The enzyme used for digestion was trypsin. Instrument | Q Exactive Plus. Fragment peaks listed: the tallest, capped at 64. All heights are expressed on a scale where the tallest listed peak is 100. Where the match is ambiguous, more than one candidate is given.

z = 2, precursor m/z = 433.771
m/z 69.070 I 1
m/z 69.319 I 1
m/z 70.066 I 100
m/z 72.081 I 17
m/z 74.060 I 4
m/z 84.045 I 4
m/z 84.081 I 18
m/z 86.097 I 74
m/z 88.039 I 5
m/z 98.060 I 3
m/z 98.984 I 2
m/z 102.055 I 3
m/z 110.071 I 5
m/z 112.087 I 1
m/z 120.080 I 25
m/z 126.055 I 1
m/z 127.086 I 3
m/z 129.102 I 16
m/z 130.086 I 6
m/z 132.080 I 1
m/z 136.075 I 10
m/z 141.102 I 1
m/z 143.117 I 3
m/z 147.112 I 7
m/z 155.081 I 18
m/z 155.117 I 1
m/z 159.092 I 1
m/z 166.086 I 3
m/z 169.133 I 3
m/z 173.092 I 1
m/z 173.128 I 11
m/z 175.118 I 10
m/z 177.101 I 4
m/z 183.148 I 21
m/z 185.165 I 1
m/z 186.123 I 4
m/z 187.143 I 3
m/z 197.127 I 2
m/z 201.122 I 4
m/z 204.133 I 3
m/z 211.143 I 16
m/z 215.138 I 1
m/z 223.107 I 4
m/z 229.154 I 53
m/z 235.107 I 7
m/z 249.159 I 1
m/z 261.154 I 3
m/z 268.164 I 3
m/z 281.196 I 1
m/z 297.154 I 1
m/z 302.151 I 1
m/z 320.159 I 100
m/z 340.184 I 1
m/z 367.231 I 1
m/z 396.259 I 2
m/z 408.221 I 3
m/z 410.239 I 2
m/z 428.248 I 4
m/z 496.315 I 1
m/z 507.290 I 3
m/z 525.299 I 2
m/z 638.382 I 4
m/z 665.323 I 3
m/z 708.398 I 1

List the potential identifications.
GKLEPLPL, probability 95%

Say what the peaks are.
70.066 -> P immonium; 84.045 -> E-H2O immonium; 84.081 -> K-NH3 immonium; 86.097 -> L/I immonium; 102.055 -> E immonium; 186.123 -> b2; 211.143 -> y2-H2O; 229.154 -> y2; 281.196 -> b3-H2O; 340.184 -> LEP internal; 410.239 -> b4-H2O; 428.248 -> b4; 507.290 -> b5-H2O; 525.299 -> b5; 638.382 -> b6

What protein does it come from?
Sugar transporter SWEET1 (PTTT1_LOCUS5808, A0A8J9SW83), residues 222 to 229.